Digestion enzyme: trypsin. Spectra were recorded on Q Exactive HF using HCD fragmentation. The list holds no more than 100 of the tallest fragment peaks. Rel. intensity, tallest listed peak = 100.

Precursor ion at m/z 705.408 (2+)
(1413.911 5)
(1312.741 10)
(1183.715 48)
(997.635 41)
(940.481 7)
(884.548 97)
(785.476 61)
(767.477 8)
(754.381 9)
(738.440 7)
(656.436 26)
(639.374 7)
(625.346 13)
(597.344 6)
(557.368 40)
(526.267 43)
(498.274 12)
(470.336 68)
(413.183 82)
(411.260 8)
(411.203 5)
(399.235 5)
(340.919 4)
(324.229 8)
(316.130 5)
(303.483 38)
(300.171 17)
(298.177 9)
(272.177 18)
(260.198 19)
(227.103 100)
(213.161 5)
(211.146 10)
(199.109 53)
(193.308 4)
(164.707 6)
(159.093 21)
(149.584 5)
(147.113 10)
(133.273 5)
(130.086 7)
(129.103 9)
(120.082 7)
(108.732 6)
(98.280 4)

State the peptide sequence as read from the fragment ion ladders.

With a charge of 2+, the precursor at m/z 705.408 amounts to 1408.801 Da as a neutral molecule.

y series read C-terminus first; origin at water plus a proton (19.018):
y1 147.113: +128.095 = K
y2 260.198: +113.085 = L/I
y4 470.336: +210.138 = a mass that would fit L/I + P
y5 557.368: +87.032 = S
y6 656.436: +99.068 = V
y7 785.476: +129.040 = E
y8 884.548: +99.072 = V
y9 997.635: +113.087 = L/I
y10 1183.715: +186.080 = W
The last y ion falls 226.09 short of MH+, which corresponds to a mass that would fit E + P

b ions, from the N-terminus, starting at a proton (1.007):
b2 227.103: +226.096 = a mass that would fit E + P
b3 413.183: +186.080 = W
b4 526.267: +113.084 = L/I
b6 754.381: +228.114 = a mass that would fit D + L/I, or E + V
b8 940.481: +186.100 = a mass that would fit S + V

Result: <226.096>WLVEVS<210.138>LK, incomplete where a mass is shown. L stands for leucine or isoleucine, which have the same mass.

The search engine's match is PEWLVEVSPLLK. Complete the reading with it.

The gap of 226.096 is PE, calculated 226.095.
The gap of 210.138 is PL, calculated 210.137.
The whole peptide comes to 1408.797 Da, against 1408.801 measured.

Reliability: 99%
Ions assigned: y1-H2O at 129.10, y1-NH3 at 130.09, y1 at 147.11, immonium W at 159.09, a2 at 199.11, internal PL at 211.15, internal LV at 213.16, b2 at 227.10, y2 at 260.20, internal WL-CO at 272.18, internal SPL at 298.18, internal WL at 300.17, internal EW at 316.13, internal PLL at 324.23, internal SPLL at 411.26, b3 at 413.18, y4 at 470.34, a4 at 498.27, b4 at 526.27, y5 at 557.37, y6 at 656.44, b6 at 754.38, y7 at 785.48, y8 at 884.55, b8 at 940.48, y9 at 997.64, y10 at 1183.72